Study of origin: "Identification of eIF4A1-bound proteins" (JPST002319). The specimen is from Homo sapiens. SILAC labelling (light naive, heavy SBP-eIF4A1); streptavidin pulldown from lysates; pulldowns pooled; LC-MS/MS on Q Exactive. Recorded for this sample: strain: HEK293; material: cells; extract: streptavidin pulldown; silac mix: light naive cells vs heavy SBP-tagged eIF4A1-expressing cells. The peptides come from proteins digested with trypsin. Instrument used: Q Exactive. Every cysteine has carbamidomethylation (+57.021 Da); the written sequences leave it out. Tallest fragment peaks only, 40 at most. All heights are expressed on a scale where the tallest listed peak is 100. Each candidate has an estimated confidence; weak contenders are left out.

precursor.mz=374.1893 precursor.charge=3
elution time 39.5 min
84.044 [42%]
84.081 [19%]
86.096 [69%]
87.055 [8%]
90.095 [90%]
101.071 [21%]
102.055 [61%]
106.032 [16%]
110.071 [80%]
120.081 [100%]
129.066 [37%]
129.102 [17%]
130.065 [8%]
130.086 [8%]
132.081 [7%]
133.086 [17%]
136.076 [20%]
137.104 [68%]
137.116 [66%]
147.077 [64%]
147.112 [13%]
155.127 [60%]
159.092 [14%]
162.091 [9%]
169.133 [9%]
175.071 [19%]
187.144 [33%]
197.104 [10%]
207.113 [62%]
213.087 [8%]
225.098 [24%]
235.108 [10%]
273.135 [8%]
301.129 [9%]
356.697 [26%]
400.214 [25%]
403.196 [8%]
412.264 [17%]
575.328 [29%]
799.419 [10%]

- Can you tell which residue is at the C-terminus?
  The residue is lysine (K).

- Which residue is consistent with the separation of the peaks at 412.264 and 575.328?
  A residue mass of 163.063, that of tyrosine (Y), matches the observed gap of 163.064.

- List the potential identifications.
  SSFSHYSGLK[Label:13C(6)15N(2)]
Assignment confidence: very high, 99%

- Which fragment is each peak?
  {"L/I immonium": 86.10, "H immonium": 110.07, "F immonium": 120.08, "Y immonium": 136.08, "y1-H2O": 137.12, "a2": 147.08, "y1": 155.13, "b2": 175.07, "int. SH-CO": 197.10, "int. SF-CO": 207.11, "int. SH": 225.10, "int. SF": 235.11, "int. HY-CO": 273.14, "int. HY": 301.13, "y6^2+": 356.70, "y7^2+": 400.21, "y4": 412.26, "y5": 575.33, "y7": 799.42}

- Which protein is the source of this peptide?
  SERPINE1 mRNA-binding protein 1 (SERBP1, Q8NC51), residues 202 to 211.

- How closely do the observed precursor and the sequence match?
  From the calculated m/z, 374.1886, an error of +1.8 ppm follows.

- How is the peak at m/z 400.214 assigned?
  m/z 400.214: y7^2+, the last 7 residues (SHYSGLK), charge 2+.

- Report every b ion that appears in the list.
  b2.